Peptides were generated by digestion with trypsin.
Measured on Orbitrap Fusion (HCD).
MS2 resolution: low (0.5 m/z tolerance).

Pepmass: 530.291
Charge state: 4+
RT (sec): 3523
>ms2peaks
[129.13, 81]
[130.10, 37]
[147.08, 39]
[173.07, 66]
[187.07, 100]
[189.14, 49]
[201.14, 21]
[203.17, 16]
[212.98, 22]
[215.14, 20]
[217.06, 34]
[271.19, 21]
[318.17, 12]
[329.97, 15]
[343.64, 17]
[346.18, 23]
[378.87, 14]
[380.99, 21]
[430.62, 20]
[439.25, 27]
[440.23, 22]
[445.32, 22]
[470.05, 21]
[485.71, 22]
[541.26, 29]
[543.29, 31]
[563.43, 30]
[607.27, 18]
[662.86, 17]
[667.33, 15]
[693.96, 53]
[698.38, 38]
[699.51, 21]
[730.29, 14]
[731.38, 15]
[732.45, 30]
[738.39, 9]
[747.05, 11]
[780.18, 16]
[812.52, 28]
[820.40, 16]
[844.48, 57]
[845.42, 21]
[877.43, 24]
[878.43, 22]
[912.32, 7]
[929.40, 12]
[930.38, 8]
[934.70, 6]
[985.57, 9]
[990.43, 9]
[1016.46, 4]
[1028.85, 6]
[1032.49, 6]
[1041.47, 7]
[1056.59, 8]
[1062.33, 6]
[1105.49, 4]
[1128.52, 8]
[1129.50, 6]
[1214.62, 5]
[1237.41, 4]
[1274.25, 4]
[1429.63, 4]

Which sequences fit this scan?
SETIPKEDLDLPNHLVGLK
Posterior probability: 0.99

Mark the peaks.
129.13: y1-H2O, 147.08: y1, 189.14: a2, 217.06: b2, 318.17: b3, 439.25: y8++ or y12-H2O+++, 445.32: y12+++, 563.43: y15+++, 667.33: y12++, 844.48: y15++, 877.43: y8, 990.43: y9, 1016.46: y18++, 1105.49: y10, 1128.52: b10, 1129.50: b10 iso1

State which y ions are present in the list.
y1, y8, y9, y10, y12, y15 and y18.

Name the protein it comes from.
DNA polymerase epsilon catalytic subunit (pole.L, A0A1L8HZP3), residues 129 to 147; it is shared, with other genes numbering 2.

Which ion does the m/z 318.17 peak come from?
m/z 318.17 corresponds to b3, i.e. the first 3 residues (SET), charge 1+.

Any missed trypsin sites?
Yes, 1; the enzyme did not cut after K6.